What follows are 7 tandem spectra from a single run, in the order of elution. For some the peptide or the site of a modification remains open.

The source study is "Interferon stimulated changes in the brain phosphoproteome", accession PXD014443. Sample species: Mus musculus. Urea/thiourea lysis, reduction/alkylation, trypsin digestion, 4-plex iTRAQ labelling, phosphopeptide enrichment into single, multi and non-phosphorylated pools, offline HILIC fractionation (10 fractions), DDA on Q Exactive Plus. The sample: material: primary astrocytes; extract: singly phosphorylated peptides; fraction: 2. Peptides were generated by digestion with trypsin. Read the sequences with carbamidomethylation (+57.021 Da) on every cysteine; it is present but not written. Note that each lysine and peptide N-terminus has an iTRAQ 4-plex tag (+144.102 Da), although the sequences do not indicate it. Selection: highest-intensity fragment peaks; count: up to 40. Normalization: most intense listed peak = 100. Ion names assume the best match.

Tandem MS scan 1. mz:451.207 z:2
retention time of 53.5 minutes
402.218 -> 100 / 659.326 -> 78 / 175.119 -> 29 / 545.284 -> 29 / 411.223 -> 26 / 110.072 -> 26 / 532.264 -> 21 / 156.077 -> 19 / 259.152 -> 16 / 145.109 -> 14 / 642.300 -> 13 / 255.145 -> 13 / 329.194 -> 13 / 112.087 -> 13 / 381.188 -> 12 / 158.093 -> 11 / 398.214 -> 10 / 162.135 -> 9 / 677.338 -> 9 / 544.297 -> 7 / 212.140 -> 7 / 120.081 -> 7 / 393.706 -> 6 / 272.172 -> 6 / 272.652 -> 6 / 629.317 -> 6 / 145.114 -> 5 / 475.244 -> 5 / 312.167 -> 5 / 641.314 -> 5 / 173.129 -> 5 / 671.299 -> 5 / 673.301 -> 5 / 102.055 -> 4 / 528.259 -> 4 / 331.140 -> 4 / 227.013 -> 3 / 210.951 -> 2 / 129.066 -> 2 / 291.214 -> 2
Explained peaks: 112.087 is imm. R-NH3, 145.109 is intact tag, 158.093 is y1-NH3, 175.119 is y1, 259.152 is b2, 402.218 is precursor-H3PO4²⁺, 545.284 is y5-H3PO4, 629.317 is b6-H3PO4
Suggested sequence: GGGIS[+79.9663]MR (0.30)

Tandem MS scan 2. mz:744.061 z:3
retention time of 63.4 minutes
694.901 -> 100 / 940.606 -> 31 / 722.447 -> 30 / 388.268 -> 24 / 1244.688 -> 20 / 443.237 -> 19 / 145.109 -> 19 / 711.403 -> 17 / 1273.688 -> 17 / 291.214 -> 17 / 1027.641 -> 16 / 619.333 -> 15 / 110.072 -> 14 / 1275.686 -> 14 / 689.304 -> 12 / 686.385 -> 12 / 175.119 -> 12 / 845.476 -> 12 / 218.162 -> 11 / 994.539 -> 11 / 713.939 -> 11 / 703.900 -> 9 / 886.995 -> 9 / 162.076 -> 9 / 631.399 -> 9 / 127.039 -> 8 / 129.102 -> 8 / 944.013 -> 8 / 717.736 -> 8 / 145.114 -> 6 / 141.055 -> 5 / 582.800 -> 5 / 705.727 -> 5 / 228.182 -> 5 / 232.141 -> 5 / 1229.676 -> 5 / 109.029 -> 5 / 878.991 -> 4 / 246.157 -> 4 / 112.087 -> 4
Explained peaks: no ion series assigned
Suggested sequence: unassigned

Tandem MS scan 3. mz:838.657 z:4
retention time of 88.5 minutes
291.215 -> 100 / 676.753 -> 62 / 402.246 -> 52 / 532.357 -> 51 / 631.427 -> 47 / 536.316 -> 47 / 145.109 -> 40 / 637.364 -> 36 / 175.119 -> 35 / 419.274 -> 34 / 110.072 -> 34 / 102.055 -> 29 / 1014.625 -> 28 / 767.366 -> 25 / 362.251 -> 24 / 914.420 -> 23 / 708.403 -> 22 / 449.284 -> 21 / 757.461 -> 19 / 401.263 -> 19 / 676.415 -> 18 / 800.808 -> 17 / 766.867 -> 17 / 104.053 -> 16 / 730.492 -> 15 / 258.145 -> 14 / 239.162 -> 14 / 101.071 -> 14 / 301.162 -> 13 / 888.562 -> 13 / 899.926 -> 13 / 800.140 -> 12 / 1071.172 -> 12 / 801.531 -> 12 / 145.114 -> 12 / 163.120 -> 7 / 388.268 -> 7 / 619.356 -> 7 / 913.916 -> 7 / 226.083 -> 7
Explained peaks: no ion series assigned
Suggested sequence: unknown

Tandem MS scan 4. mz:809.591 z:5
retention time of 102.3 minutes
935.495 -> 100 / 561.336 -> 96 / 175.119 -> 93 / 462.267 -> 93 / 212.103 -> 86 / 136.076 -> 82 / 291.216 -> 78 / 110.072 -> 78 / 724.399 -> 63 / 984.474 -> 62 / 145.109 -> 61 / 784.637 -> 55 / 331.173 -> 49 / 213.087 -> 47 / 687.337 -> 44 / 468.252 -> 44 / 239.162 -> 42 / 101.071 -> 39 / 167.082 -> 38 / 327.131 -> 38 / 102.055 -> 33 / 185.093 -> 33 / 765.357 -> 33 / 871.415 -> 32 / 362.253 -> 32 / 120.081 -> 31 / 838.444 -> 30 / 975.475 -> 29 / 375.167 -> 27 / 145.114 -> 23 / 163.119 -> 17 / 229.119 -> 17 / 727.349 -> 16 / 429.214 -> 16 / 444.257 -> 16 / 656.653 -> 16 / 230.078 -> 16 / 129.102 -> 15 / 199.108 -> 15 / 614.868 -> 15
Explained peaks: no ion series assigned
Suggested sequence: none found

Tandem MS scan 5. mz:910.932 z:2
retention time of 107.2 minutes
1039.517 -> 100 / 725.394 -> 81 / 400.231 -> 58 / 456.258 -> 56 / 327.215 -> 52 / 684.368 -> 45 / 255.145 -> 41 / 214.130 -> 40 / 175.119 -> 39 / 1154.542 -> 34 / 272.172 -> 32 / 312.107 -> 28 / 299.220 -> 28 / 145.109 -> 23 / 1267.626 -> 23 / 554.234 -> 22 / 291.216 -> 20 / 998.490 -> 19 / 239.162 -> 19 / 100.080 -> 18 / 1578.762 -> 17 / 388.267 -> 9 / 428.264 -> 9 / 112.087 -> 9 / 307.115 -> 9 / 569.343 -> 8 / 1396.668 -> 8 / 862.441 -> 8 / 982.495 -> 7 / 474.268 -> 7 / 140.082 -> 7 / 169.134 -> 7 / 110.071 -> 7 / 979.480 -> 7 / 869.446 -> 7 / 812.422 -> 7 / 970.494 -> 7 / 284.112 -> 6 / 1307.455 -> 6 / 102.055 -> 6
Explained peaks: no ion series assigned
Suggested sequence: unknown

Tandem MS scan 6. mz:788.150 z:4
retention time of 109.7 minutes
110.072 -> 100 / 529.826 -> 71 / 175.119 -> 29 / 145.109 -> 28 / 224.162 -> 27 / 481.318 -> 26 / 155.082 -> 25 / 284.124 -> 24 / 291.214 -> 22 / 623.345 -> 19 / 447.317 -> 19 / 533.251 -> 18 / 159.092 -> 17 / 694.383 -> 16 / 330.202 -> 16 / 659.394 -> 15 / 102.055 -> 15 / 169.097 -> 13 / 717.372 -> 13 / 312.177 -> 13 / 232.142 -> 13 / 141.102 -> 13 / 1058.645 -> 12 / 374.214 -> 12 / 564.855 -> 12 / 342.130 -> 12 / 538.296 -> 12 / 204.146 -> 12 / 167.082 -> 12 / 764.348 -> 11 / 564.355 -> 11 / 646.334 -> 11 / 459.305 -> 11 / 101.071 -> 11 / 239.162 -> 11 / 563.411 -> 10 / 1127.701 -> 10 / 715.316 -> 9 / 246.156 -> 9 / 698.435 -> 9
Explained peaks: no ion series assigned
Suggested sequence: unidentified

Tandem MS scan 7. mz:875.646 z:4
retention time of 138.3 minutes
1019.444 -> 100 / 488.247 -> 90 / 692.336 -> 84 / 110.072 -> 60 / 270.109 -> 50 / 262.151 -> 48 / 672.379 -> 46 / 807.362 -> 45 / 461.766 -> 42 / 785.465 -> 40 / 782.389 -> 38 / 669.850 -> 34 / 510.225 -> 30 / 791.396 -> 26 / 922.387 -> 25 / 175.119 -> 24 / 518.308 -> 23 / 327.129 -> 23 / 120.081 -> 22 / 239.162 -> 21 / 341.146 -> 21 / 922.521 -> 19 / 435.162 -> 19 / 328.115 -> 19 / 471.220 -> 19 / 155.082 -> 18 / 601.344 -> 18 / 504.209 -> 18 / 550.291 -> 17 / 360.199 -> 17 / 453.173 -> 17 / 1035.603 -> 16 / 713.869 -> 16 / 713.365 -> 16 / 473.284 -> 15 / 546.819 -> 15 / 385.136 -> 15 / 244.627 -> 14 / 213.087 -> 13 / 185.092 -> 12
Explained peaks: no ion series assigned
Suggested sequence: no confident match